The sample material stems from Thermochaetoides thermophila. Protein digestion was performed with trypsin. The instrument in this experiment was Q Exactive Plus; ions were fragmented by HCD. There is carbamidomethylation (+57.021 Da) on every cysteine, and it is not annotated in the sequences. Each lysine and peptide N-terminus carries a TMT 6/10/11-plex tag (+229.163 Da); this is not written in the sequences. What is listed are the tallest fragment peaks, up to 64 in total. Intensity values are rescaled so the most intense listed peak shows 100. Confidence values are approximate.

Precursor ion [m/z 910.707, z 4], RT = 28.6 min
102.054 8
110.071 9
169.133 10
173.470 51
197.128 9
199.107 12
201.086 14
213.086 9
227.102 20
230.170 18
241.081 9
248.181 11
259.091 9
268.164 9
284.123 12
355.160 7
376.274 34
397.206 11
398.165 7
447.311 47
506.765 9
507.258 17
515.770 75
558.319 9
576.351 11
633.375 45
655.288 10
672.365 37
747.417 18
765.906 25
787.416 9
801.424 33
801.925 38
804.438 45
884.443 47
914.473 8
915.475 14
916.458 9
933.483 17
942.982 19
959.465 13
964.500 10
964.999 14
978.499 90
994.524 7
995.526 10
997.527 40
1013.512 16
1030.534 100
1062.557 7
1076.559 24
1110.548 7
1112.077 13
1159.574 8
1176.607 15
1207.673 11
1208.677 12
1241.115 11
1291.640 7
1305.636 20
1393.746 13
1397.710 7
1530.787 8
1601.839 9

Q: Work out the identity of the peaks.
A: y1 +K 376.274, y2 +A 447.311, y3 +E 576.351, y4 +G 633.375, y5 +N 747.417, y6 +G 804.438, y7 +E 933.483, y8 +P 1030.534, y8^2+ 515.770, y9 +E 1159.574, b3 +AAW 558.319, b4 +N 672.365, b6 +PD 884.443, b7 +L 997.527, b9 +PL 1207.673, b10 +W 1393.746, b11^2+ +H 765.906, b12 +A 1601.839, b12^2+ 801.424, b14^2+ +PE 914.473, b15^2+ +G 942.982, b16^2+ +A 978.499, b18^2+ +PV 1076.559, b19^2+ +A 1112.077, b20^2+ +E 1176.607, b21^2+ +E 1241.115, b22^2+ +E 1305.636, y6-NH3 787.416, y7-H2O 915.475, y7-NH3 916.458, y8-NH3 1013.512, y8-H2O^2+ 506.765, y8-NH3^2+ 507.258, int(PV-CO) 169.133, int(PV) 197.128, int(PE-CO) 199.107, int(AE) 201.086, int(PD) 213.086, int(PE) 227.102, int(EE-H2O) 241.081, int(EE) 259.091, int(APV) 268.164, int(PEG) 284.123, int(APEG) 355.160, int(PVAE) 397.206, int(PEGN) 398.165, int(PVAEEE) 655.288, imm E 102.054, imm H 110.071, intact tag 230.170, b12^2+ 13C 801.925, b9 13C 1208.677

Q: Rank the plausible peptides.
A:
* AAWNPDLPLWHAPEGAPVAEEEPEGNGEAK 0.99